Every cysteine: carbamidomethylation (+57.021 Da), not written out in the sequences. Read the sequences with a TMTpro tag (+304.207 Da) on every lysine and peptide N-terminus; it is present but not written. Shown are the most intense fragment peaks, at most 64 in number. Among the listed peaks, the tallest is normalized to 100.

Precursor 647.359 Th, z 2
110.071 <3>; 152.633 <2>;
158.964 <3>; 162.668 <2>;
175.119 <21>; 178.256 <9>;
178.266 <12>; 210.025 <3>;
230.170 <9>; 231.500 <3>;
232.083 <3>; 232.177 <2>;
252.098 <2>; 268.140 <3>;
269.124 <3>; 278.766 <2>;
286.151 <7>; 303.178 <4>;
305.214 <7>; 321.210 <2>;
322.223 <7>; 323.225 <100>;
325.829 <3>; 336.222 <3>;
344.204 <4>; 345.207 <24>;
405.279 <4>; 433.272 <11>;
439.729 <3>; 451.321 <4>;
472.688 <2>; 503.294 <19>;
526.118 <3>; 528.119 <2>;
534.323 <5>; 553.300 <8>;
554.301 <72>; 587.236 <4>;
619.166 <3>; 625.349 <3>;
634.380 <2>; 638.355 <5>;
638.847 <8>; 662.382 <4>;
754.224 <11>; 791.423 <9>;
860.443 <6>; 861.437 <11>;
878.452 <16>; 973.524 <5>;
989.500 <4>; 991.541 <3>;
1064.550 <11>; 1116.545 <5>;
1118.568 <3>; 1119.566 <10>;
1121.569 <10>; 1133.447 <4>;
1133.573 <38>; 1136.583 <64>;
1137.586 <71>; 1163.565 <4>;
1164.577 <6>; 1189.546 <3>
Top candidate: QTQESIQR 99%
Theoretical neutral mass: 1292.7009 Da
Explained intensity: 21%
Neutral mass: 1292.703 Da
Stretches of unproven order: none
Ions assigned:
y1 175.12
y2 303.18
y4 503.29
y7 861.44
b1 433.27
b2 534.32
b3 662.38
b4 791.42
b5 878.45
b6 991.54
y2-NH3 286.15
b5-H2O 860.44
b6-H2O 973.52
a1 405.28
a3 634.38
prec-H2O++ 638.36
prec-NH3++ 638.85
tag ion 305.21

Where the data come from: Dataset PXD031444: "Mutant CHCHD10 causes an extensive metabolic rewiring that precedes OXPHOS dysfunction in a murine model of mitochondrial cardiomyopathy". Source organism: Mus musculus. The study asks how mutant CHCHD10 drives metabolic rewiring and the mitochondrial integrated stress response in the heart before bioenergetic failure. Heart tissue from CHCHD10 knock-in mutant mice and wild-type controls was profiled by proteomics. Sample details: material: heart. The digesting enzyme was trypsin. The measurements used Orbitrap Fusion Lumos as the mass spectrometer and HCD for fragmentation.